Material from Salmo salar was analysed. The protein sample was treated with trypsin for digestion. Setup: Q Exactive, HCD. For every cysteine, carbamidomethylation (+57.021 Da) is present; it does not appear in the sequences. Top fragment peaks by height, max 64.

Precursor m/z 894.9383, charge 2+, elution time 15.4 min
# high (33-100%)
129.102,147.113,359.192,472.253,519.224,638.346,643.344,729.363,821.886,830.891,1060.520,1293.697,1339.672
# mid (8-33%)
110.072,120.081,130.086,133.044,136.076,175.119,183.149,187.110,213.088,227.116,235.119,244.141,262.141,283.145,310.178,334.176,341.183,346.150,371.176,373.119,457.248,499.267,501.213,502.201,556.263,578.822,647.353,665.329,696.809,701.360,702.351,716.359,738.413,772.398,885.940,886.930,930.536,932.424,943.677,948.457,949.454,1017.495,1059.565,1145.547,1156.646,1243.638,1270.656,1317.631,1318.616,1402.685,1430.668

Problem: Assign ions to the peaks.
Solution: 129.102 [y_1-H2O]; 130.086 [y_1-NH3]; 133.044 [immonium C(cam)]; 147.113 [y_1]; 213.088 [PD internal]; 227.116 [b_2-NH3]; 244.141 [b_2]; 262.141 [y_2]; 341.183 [y_3-H2O]; 359.192 [y_3]; 371.176 [PLC internal]; 373.119 [CPD internal]; 472.253 [b_4]; 499.267 [CKPL internal]; 501.213 [y_4-H2O]; 502.201 [y_4-NH3]; 519.224 [y_4]; 701.360 [b_6]; 729.363 [y_6]; 772.398 [b_7]; 821.886 [b_14++]; 885.940 [prec-H2O++]; 932.424 [b_8]; 1017.495 [y_8]; 1060.520 [b_9]; 1270.656 [b_11]; 1317.631 [y_11]

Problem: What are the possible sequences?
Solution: SRIDTQACKPLCPDK
Confidence in the match: high, 99%

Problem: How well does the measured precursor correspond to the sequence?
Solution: Theoretical m/z 894.9402; mass error -2.1 ppm.

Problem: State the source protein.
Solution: Alpha-2-HS-glycoprotein 1 (ahsg1, A0A1S3KKE9), residues 219 to 233.

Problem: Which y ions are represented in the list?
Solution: y1, y2, y3, y4, y6, y8 and y11.

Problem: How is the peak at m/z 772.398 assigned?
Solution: m/z 772.398 represents b_7, namely the first 7 residues (SRIDTQA), charge 1+.